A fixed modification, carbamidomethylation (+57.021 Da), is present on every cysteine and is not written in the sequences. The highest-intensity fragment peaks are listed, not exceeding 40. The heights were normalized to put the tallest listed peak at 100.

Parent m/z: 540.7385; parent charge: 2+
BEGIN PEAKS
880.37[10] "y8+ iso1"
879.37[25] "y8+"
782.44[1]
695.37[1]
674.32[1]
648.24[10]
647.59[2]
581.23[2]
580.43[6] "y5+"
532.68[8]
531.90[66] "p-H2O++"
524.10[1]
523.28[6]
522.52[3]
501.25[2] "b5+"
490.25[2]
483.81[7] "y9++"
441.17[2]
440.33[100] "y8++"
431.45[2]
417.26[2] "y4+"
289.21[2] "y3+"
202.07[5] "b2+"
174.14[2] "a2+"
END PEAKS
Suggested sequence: NSPSDYQGGR
Probability: 0.99
PTMs: none
Cleavages seen: 5 of 9
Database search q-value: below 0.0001
Order not fixed by the main ion series: P3-D5, G8-R10

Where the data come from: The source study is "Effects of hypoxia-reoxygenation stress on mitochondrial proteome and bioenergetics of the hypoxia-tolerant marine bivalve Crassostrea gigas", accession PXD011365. Material from Magallana gigas was analysed. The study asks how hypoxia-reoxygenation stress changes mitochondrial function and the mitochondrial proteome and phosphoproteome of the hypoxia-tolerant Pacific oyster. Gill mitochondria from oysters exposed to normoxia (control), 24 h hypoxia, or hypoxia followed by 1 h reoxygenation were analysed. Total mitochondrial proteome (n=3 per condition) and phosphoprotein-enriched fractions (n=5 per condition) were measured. Sample conditions: material: gill mitochondria; extract: phosphoprotein-enriched mitochondrial proteins. Enzyme: trypsin. Expect fragment mass errors of up to 0.5 m/z.